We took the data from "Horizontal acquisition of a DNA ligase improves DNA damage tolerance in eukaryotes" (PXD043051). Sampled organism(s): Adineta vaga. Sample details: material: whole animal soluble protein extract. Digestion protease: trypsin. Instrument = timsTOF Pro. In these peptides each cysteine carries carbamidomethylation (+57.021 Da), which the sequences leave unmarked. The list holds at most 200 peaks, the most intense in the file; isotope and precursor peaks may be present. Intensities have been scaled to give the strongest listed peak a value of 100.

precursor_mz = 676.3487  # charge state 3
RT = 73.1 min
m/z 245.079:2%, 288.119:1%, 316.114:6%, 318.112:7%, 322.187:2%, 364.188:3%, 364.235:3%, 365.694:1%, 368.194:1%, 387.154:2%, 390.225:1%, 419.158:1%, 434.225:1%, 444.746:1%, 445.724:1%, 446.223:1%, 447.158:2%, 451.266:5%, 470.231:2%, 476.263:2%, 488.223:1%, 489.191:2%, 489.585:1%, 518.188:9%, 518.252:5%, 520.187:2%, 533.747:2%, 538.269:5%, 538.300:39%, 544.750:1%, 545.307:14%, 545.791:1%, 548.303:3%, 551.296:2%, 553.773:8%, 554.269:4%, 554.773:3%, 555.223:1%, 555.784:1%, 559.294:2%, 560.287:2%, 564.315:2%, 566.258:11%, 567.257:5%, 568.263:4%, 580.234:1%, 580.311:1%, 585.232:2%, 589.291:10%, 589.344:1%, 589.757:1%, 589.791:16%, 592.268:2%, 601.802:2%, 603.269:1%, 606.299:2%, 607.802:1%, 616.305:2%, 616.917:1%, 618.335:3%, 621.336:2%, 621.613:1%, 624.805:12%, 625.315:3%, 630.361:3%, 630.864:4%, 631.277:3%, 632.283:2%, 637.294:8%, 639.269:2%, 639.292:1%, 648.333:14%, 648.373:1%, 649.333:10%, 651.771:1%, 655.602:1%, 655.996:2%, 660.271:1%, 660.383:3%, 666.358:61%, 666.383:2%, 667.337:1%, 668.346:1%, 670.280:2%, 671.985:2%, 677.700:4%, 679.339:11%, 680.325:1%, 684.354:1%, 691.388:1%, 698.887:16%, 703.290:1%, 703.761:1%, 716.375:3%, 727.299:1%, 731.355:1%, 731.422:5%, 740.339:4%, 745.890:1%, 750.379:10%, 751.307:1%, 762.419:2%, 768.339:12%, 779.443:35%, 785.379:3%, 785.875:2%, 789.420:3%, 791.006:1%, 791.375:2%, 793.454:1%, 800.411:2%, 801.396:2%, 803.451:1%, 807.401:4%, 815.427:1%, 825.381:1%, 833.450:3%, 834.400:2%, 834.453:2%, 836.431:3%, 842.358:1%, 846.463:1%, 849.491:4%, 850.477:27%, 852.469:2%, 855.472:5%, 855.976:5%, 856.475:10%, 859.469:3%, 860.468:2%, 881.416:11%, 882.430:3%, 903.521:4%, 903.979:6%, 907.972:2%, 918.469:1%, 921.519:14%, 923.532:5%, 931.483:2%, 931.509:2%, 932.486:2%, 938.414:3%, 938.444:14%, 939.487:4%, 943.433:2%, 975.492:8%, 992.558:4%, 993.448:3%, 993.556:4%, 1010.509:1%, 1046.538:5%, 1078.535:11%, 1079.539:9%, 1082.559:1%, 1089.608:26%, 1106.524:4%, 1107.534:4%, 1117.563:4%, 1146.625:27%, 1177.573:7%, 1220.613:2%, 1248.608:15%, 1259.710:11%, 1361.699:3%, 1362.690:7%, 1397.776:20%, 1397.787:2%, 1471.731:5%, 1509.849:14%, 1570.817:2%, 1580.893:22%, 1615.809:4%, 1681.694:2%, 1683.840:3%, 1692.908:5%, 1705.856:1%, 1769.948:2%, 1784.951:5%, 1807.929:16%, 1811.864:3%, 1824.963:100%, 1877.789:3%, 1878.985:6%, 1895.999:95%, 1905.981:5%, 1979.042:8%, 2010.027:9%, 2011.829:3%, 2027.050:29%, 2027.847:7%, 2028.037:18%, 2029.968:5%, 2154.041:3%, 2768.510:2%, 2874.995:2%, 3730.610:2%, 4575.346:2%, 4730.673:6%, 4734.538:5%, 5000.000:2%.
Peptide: MADEAIHIGPAAALQSYLR
Reliability: confident
Modified residues: none | Monoisotopic mass: 2026.0306 Da | Precursor mass error: -3.1 ppm | Bonds covered: 16 of 18 | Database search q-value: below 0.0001 | Observed mass: 2026.024 Da
Peak assignments: y3 = 451.266; y4 = 538.300; y5 = 666.358; y6 = 779.443; y6++ = 390.225; y7 = 850.477; y8 = 921.519; y9 = 992.558; y10 = 1089.608; y10++ = 545.307; y11 = 1146.625; y12 = 1259.710; y12++ = 630.361; y13++ = 698.887; y14 = 1509.849; y15 = 1580.893; y16++ = 855.472; y17 = 1824.963; y18 = 1895.999; b3 = 318.112; b4 = 447.158; b5 = 518.188; b6 = 631.277; b7 = 768.339; b8 = 881.416; b9 = 938.444; b10++ = 518.252; b11 = 1106.524; b11++ = 553.773; b12 = 1177.573; b12++ = 589.291; b13 = 1248.608; b13++ = 624.805; b14 = 1361.699; y6-NH3 = 762.419; y7-NH3 = 833.450; y8-H2O = 903.521; y16-NH3 = 1692.908; y16-H2O++ = 846.463; y17-NH3 = 1807.929; y17-H2O++ = 903.979; y18-NH3 = 1878.985; y18-H2O++ = 939.487; b15-H2O = 1471.731; b18-NH3++ = 918.469; a4 = 419.158; a7 = 740.339; a11 = 1078.535; a13 = 1220.613; precursor = 2027.050; int(DE) = 245.079; int(ADE) = 316.114; int(AIH) = 322.187; int(SYL) = 364.188; int(IHI) = 364.235; int(ADEA) = 387.154; b11++ iso1 = 554.269; b11++ iso2 = 554.773; y12++ iso1 = 630.864; y7-NH3 iso1 = 834.453; y16++ iso1 = 855.976; y9 iso1 = 993.556; a11 iso1 = 1079.539; b11 iso1 = 1107.534; precursor iso1 = 2028.037